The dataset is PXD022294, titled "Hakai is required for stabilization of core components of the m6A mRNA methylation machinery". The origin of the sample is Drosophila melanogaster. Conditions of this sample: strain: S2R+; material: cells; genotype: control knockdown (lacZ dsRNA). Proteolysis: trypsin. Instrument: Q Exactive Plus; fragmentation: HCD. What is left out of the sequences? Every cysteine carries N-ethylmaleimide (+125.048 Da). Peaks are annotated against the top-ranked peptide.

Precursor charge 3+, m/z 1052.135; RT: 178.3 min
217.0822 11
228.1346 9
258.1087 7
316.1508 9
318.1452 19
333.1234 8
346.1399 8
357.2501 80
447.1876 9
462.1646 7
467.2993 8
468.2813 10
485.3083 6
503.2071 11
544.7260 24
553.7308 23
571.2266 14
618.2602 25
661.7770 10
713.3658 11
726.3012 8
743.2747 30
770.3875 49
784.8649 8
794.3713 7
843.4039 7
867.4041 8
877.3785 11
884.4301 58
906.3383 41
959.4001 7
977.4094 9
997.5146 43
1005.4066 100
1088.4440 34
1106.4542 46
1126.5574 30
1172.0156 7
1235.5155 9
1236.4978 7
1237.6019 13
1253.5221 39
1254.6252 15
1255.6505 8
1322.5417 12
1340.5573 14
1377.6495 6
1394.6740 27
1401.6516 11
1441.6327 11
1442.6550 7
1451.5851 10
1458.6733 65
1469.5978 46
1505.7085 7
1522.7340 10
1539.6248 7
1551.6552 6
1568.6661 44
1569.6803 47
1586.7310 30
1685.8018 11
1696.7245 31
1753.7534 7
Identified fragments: y3 = 357.2501, y4 = 485.3083, y5 = 713.3658, y6 = 770.3875, y7 = 884.4301, y8 = 997.5146, y9 = 1126.5574, y10 = 1254.6252, y11 = 1401.6516, y12 = 1458.6733, y13 = 1586.7310, y14 = 1685.8018, y14 2+ = 843.4039, b5 = 571.2266, b7 = 743.2747, b8 = 906.3383, b9 = 1005.4066, b9 2+ = 503.2071, b10 = 1106.4542, b10 2+ = 553.7308, b11 = 1253.5221, b12 = 1340.5573, b13 = 1469.5978, b14 = 1568.6661, b15 = 1696.7245, b16 = 1753.7534, b16 2+ = 877.3785, y4-H2O = 467.2993, y4-NH3 = 468.2813, y7-NH3 = 867.4041, y12-CH4SO = 1394.6740, y13-CH4SO = 1522.7340, y13-H2O 2+ = 784.8649, b10-H2O = 1088.4440, b10-H2O 2+ = 544.7260, b11-H2O = 1235.5155, b11-NH3 = 1236.4978, b11-H2O 2+ = 618.2602, b12-H2O = 1322.5417, b12-H2O 2+ = 661.7770, b13-H2O = 1451.5851, b13-H2O 2+ = 726.3012, a9 = 977.4094, internal-SE = 217.0822, internal-VQ = 228.1346, internal-QE = 258.1087, internal-SEV = 316.1508, internal-QGM(+15.99) = 333.1234, internal-GM(+15.99)QE = 462.1646, b14 13C = 1569.6803
Proposed sequence: HGFNDGDYVTFSEVQGM(+15.99)QELNGCQPLK (0.99)
PTMs: oxidation on M17; Monoisotopic mass: 3153.3808 Da; Share of listed intensity explained: 91%; Bonds covered: 19 of 26; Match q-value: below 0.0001; Protein: E1 ubiquitin-activating enzyme (Uba1, Q8T0L3); Residues: 385-411; Species: Drosophila melanogaster